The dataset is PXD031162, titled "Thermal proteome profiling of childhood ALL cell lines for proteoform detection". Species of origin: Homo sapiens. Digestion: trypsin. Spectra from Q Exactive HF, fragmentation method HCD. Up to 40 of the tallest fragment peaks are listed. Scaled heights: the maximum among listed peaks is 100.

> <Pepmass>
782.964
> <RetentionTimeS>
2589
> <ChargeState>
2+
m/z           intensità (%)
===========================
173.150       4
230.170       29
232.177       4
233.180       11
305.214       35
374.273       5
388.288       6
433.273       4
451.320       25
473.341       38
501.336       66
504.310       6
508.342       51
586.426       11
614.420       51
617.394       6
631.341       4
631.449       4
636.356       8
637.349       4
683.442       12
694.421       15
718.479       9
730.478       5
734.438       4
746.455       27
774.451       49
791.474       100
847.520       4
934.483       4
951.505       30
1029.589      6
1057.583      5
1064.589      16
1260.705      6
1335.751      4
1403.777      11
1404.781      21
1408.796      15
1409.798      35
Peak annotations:
y1: 451.32
y2: 508.34
y3: 694.42
y4: 791.47
y5: 951.51
y6: 1064.59
b2: 501.34
b3: 614.42
b4: 774.45
b6: 1057.58
y5-NH3: 934.48
a1: 374.27
a2: 473.34
a3: 586.43
a4: 746.46
a6: 1029.59
cleaved tag: 305.21
Proposed sequence: (+304.21)-PVLC(+57.02)PWGK(+304.21)
Certainty: 99%
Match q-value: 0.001; Protein: S-formylglutathione hydrolase (ESD, P10768); Protein positions: 178-185; Taxon: Homo sapiens; Measured neutral mass: 1563.913 Da